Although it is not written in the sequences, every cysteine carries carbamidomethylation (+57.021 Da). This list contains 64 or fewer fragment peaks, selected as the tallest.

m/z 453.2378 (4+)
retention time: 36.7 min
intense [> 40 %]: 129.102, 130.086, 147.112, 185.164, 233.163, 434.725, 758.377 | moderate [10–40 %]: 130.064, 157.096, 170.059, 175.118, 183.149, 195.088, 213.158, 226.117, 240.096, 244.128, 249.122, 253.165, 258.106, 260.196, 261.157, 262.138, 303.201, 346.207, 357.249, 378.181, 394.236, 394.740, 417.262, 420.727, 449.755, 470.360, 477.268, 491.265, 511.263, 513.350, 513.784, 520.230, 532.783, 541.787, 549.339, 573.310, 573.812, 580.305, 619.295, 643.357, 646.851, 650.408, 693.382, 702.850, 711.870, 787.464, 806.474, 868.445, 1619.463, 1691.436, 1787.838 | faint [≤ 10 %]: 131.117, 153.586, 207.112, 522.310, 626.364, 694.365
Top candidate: FLQEFTEQHHRPLK (prob. 0.99)
PTMs: none; Precursor mass error: -5.6 ppm; Matched intensity: 40%; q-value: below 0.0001; Neutral mass: 1808.922 Da; Order not fixed by the main ion series: F1-L2, Q3-E4, T6-Q8
What each peak is: y1 (147.112) | y2 (260.196) | y3 (357.249) | y4 (513.350) | y5 (650.408) | y6 (787.464) | y6 2+ (394.236) | y9 2+ (573.310) | y10 2+ (646.851) | b2 (261.157) | y1-H2O (129.102) | y1-NH3 (130.086) | y7-NH3 2+ (449.755) | y8-H2O 2+ (513.784) | y11-NH3 2+ (702.850) | a2 (233.163) | y6 2+ isotope (394.740) | y9 2+ isotope (573.812)

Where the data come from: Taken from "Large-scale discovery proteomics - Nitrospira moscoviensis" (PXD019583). Source species: Nitrospira moscoviensis. The sample: run type: fraction series; strain: M-1; genome: NZ_CP011801.1; material: cells; medium: NOB mineral salts medium with nitrite; setting: membrane bioreactor, steady state; extract: soluble protein fraction, high pH reversed-phase fractionated; fraction: high pH fraction 6. Enzymatic digestion was performed using trypsin. Instrument used: Q Exactive.